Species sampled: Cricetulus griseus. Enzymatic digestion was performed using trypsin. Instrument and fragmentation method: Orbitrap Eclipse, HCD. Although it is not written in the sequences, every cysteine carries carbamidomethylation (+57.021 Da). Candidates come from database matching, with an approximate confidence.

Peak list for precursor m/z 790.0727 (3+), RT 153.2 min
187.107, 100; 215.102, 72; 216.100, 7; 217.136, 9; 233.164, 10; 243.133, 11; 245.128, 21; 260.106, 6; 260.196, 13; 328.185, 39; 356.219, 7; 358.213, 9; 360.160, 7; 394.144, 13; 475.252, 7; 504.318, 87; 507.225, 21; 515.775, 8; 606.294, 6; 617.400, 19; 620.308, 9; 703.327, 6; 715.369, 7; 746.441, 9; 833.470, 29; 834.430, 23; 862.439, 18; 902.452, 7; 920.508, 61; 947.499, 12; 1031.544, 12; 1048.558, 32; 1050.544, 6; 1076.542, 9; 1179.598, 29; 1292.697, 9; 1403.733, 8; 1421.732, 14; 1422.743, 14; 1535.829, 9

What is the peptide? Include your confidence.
{"DVLFMDLIELMQSSELPFIK": "99%"}

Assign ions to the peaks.
260.196 -> y2, 504.318 -> y4, 617.400 -> y5, 746.441 -> y6, 833.470 -> y7, 920.508 -> y8, 1048.558 -> y9, 1179.598 -> y10, 1292.697 -> y11, 1421.732 -> y12, 215.102 -> b2, 328.185 -> b3, 475.252 -> b4, 606.294 -> b5, 947.499 -> b8, 1076.542 -> b9, 1031.544 -> y9-NH3, 515.775 -> y9-H2O++, 1403.733 -> y12-H2O, 187.107 -> a2, 243.133 -> internal IE, 245.128 -> internal PF, 260.106 -> internal MQ, 356.219 -> internal LIE, 358.213 -> internal LPF, 360.160 -> internal MDL, 394.144 -> internal FMD, 507.225 -> internal LFMD, 1422.743 -> y12 isotope

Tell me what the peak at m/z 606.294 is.
That peak, m/z 606.294, is b5: the first 5 residues (DVLFM), charge 1+.

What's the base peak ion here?
What appears at m/z 187.107 is a2, namely the first 2 residues (DV), charge 1+, minus CO.